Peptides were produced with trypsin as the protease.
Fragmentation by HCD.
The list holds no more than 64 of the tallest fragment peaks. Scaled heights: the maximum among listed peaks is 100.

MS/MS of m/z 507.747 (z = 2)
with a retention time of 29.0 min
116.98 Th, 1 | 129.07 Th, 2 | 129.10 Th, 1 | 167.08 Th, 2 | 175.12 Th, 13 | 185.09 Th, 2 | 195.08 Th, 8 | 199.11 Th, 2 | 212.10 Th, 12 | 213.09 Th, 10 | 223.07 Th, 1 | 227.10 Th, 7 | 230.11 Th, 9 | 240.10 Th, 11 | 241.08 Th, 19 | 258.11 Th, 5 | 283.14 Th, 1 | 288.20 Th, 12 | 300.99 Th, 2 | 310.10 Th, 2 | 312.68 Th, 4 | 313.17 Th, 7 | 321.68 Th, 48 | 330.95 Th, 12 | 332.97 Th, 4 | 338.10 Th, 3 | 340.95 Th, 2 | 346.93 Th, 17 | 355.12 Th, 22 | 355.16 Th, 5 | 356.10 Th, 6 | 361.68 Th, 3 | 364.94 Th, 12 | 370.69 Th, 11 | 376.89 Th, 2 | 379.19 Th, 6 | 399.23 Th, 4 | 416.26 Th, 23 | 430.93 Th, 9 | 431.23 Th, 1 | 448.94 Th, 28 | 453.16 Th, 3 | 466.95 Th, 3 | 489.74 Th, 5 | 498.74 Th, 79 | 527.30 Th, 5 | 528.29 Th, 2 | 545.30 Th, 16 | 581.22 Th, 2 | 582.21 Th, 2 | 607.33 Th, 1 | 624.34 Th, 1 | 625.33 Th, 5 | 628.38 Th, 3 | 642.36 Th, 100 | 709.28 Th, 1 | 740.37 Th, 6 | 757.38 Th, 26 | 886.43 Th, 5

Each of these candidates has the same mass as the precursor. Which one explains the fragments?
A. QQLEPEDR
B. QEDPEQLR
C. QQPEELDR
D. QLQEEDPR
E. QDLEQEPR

B
Matching the b and y ions to the spectrum gives 2 for A, 10 for B, 2 for C, 2 for D and 2 for E.

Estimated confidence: 99%
Fragment assignments:
y1	175.12
y2	288.20
y3	416.26
y4	545.30
y5	642.36
y5++	321.68
y6	757.38
y6++	379.19
y7	886.43
b2	258.11
y3-NH3	399.23
y4-H2O	527.30
y5-H2O	624.34
y5-NH3	625.33
y5-H2O++	312.68
y5-NH3++	313.17
b2-H2O	240.10
b2-NH3	241.08
b3-H2O	355.12
b3-NH3	356.10
b4-NH3	453.16
b5-H2O	581.22
b5-NH3	582.21
b6-H2O	709.28
a2	230.11
precursor-H2O++	498.74
internal-DP-CO	185.09
internal-PE-CO	199.11
internal-DP	213.09
internal-PE	227.10
internal-PEQ	355.16